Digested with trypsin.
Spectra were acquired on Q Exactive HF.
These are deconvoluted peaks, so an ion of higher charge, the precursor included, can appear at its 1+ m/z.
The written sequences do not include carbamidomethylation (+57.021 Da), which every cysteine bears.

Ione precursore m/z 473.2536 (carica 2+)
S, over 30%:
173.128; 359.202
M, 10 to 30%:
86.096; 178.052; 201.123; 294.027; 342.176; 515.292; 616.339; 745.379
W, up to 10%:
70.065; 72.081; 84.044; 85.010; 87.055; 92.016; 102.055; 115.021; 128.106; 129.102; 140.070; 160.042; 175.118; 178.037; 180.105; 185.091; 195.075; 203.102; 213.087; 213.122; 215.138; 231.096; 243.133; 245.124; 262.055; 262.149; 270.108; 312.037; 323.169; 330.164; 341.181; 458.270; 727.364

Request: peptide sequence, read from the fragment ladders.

With m/z 473.2536 and charge 2+, the precursor has a neutral mass of 944.493 Da.

Take water plus a proton (19.018) as the start and read the y series from the C-terminus:
y1 175.118: +156.100 = R
y2 262.149: +87.031 = S
y3 359.202: +97.053 = P
y4 458.270: +99.068 = V
y5 515.292: +57.022 = G
y6 616.339: +101.047 = T
y7 745.379: +129.040 = E
Remainder from the last y ion to MH+: 200.12 = perhaps L/I + S, or T + V (order unknown)

The b ions, taken from the N-terminus, build up from a proton (1.007):
b2 201.123: +200.116 = perhaps L/I + S, or T + V (order unknown)
b3 330.164: +129.041 = E

Combined: <200.116>ETGVPSR. These steps give only the mass of each gap.

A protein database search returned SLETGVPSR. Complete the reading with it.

Gap 200.116 -> SL (200.116)
Its calculated mass is 944.493 Da, and the precursor gives 944.493.

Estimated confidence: 99%
Labelled peaks:
mz,ion
70.07,immonium P
72.08,immonium V
84.04,immonium E-H2O
86.10,immonium L/I
102.06,immonium E
173.13,a2
175.12,y1
185.09,int PS
201.12,b2
203.10,int ET-CO
213.09,int ET-H2O
215.14,int LE-CO
231.10,int ET
243.13,int LE
245.12,y2-NH3
262.15,y2
330.16,b3
341.18,int GVPS
342.18,y3-NH3
359.20,y3
458.27,y4
515.29,y5
616.34,y6
727.36,y7-H2O
745.38,y7